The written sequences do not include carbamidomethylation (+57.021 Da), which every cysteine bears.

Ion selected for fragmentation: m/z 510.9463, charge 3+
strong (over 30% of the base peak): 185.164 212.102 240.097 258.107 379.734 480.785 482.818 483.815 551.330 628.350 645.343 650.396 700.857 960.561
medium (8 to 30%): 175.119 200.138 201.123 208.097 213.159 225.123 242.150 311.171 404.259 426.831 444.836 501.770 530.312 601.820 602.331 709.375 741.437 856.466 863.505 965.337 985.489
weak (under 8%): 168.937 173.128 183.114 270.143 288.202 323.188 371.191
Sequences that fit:
1. IQSSLEDISNRLR [99%]
Modified residues: none
Precursor mass error: +0.6 ppm
Explained intensity: 36%
Bonds covered: 8 of 12
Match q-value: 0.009
Neutral mass: 1529.817 Da
Marked peaks: 175.119 [y1], 288.202 [y2], 323.188 [y5++], 379.734 [y6++], 501.770 [y8++], 601.820 [y10++], 645.343 [y11++], 709.375 [y12++], 242.150 [b2], 628.350 [y5-NH3], 741.437 [y6-NH3], 856.466 [y7-NH3], 700.857 [y12-NH3++], 225.123 [b2-NH3], 311.171 [b3-H2O]

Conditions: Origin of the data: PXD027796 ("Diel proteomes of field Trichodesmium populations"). Experimental condition: organism: Trichodesmium; material: colonies of mixed morphology; setting: open ocean surface, subtropical Atlantic; extract: SDS protein extract, tryptic digest. Enzyme: trypsin. Spectrometer: Q Exactive HF.